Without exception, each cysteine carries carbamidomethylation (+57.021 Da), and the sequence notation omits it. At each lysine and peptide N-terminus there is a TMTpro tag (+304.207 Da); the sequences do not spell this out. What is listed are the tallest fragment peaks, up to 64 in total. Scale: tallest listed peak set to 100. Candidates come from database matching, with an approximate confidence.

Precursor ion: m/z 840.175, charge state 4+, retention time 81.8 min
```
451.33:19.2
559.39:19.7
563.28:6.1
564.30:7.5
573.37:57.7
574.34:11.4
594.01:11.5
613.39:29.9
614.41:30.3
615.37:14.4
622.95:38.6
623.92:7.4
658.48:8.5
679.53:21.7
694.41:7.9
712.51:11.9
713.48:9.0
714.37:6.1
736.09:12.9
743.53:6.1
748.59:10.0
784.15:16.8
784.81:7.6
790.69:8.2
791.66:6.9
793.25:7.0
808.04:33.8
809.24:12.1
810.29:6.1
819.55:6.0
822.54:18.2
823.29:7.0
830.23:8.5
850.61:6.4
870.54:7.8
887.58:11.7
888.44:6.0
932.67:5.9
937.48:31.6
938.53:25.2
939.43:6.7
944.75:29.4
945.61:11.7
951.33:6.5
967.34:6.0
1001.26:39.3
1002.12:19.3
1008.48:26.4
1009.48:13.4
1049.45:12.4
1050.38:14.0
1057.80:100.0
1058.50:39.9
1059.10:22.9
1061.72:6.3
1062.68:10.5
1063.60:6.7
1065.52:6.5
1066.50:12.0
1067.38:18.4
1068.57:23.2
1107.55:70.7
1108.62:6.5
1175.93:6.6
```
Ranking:
1) EEMQDAHVILNDITEECRPPSSLITR (99%)
Modifications: only the fixed ones
Molecular formula: C135[13C]7H234N38[15N]2O49S2
Matched intensity: 52%
Backbone bonds with an ion: 13 of 25
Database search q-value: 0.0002
Source protein: Integrin-linked kinase-associated serine/threonine phosphatase 2C (ILKAP, Q9H0C8)
Location: 119-144
Ion assignments:
y8+ 870.54
y10++ 594.01
y15++ 887.58
y16++ 944.75
y17++ 1001.26
y18++ 1057.80
y19++ 1107.55
y20++ 1175.93
y21+++ 808.04
b2+ 563.28
b3+ 694.41
b4+ 822.54
b5+ 937.48
b6+ 1008.48
b7++ 573.37
b8++ 622.95
b9++ 679.53
b10++ 736.09
b12++ 850.61
y11++ or y6-H2O+ 658.48
y14++ or b18+++ 830.23
b6+ M+1 1009.48

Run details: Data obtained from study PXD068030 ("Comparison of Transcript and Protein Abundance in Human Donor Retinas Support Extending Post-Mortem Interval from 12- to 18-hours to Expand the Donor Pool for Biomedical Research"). Origin (species): Homo sapiens. The sample: material: retina (macular punch inferior to fovea); mixed in multiplex: post-mortem interval 12 h and 18 h, 7 donors; fraction: high pH fraction 21% acetonitrile. Digestion enzyme: trypsin. The mass spectrometer used was Orbitrap Eclipse, with CID as the fragmentation method. Fragments were measured at unit resolution, so match them within 0.5 m/z.